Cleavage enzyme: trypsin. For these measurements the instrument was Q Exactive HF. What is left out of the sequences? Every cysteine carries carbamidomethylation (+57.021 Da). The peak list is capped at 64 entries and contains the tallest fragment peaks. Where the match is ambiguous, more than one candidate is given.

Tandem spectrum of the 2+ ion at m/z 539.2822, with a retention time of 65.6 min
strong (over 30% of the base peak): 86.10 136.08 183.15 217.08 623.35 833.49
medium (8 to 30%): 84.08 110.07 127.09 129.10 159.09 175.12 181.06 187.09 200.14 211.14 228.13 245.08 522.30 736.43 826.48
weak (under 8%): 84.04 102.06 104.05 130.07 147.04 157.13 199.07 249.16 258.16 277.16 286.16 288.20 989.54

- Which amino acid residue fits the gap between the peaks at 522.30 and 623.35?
  The gap equals 101.05 and corresponds to threonine (T), which has a residue mass of 101.05.

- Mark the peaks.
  {"84.04": "imm E-18", "86.10": "imm L/I", "102.06": "imm E", "136.08": "imm Y", "175.12": "y(1)", "183.15": "internal-PI-28", "211.14": "internal-PI", "217.08": "a(2)", "245.08": "b(2)", "249.16": "internal-YL-28", "277.16": "internal-YL", "288.20": "y(2)", "522.30": "y(4)", "623.35": "y(5)", "736.43": "y(6)", "833.49": "y(7)"}

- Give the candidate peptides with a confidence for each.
  1. DEPITAYLR 99%

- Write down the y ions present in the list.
  y1, y2, y4, y5, y6 and y7.

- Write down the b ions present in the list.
  b2.